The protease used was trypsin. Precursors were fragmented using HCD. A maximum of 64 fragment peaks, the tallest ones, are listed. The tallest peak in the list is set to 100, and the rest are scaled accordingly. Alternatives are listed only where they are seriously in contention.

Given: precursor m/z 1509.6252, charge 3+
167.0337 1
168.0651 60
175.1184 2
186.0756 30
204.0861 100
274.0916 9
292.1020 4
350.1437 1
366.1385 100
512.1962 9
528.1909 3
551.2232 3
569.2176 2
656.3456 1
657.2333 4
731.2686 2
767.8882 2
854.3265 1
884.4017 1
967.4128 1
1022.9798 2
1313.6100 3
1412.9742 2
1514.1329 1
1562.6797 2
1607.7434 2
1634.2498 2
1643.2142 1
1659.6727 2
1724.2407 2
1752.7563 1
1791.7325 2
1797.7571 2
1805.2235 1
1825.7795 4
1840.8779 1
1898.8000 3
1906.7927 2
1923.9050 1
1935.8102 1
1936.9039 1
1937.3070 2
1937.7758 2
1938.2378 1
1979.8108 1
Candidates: not identified
Observed mass: 4525.854 Da